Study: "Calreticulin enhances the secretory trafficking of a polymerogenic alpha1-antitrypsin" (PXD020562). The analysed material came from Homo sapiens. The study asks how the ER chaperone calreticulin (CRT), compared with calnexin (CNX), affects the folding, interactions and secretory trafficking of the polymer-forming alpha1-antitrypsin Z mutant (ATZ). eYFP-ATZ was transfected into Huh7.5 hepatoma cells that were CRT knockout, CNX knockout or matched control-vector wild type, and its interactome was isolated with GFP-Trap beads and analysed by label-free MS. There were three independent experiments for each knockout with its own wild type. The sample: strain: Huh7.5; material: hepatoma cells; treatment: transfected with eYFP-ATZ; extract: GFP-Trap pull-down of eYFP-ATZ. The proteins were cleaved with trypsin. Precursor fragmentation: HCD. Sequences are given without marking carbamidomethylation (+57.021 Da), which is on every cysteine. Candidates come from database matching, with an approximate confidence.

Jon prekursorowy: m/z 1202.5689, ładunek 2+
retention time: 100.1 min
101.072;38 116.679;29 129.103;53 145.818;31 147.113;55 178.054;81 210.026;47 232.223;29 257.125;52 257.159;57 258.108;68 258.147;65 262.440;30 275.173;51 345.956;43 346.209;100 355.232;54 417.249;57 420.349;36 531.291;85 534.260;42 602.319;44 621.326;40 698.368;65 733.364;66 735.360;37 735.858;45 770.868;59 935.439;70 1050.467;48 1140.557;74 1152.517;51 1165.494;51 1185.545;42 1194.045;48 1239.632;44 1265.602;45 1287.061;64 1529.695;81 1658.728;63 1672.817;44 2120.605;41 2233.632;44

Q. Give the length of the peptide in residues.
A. The peptide is 21 residues long.

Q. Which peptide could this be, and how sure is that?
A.
* ILQEYVEHQVDDAMMANAAQK (prob. 99%)

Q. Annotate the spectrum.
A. y1 (147.113); y2 (275.173); y3 (346.209); y4 (417.249); y5 (531.291); y6 (602.319); y7 (733.364); y9 (935.439); y10 (1050.467); y11 (1165.494); y14 (1529.695); y15 (1658.728); b3 (355.232); b9 (1140.557); b10 (1239.632); b12^2 (735.360); b13^2 (770.868); y1-H2O (129.103); y2-H2O (257.159); y2-NH3 (258.147); parent-NH3^2 (1194.045); int(ANA) (257.125); int(QE) (258.108); int(LQEY) (534.260); Imm-Q (101.072); b12^2 13C (735.858)

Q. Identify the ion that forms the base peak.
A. m/z 346.209: y3, the last 3 residues (AQK), charge 1+.

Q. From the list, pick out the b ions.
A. b3, b9, b10, b12 and b13.

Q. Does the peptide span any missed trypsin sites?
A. No missed cleavages.